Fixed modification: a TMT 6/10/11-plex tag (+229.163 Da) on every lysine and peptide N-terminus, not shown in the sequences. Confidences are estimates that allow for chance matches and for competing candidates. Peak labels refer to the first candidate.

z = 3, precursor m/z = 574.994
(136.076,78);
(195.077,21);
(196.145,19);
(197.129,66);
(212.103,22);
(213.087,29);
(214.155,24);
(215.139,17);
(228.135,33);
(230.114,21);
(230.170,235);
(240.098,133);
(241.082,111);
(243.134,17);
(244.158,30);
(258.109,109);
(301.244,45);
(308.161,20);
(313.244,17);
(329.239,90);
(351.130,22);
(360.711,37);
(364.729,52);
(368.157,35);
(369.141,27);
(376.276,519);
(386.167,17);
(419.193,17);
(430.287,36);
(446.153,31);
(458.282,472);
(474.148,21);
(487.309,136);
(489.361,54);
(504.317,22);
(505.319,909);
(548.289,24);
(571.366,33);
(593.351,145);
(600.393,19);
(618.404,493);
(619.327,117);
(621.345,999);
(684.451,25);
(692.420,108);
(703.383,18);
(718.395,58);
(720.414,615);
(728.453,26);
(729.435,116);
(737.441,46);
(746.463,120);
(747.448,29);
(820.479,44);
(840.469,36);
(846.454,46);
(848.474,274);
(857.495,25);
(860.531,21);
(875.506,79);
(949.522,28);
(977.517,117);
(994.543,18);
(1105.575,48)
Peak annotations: 621.345 b3, 505.319 y2, 720.414 b4, 376.276 y1, 618.404 y3, 458.282 b2, 848.474 b5, 230.170 tag ion, 593.351 a3, 487.309 y2-H2O, 240.098 internal QE-H2O, 746.463 y4, 977.517 b6, 729.435 y4-NH3, 258.109 internal QE, 692.420 a4, 329.239 b1, 875.506 y5, 136.076 immonium Y, 364.729 y4-H2O 2+, 1105.575 b7, 301.244 a1, 820.479 a5, 430.287 a2, 368.157 internal QEQ-H2O, 228.135 internal VQ, 244.158 y2-H2O 2+, 949.522 a6, 728.453 y4-H2O, 857.495 y5-H2O, 230.114 internal QE-CO, 600.393 y3-H2O, 215.139 internal IE-CO, 243.134 internal IE, 386.167 internal QEQ
What it could be:
  VEYVQEQIEK: secure
Molecular formula: C72[13C]8H129N15[15N]2O24 | Monoisotopic mass: 1721.9605 Da | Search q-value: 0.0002 | Protein: Probable prefoldin subunit 5 (Pfdn5, Q9VCZ8) | Location: 116-125 | Organism: Drosophila melanogaster | Measured neutral mass: 1721.960 Da

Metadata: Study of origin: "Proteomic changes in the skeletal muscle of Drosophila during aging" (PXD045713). Sample species: Drosophila melanogaster. Sample conditions: run type: fraction series; strain: w1118; material: thorax (skeletal muscle), male; mixed conditions: age 1 week and 8 weeks; fraction: 11. Protein cleavage by trypsin. Acquisition details: instrument Orbitrap Fusion, fragmentation HCD.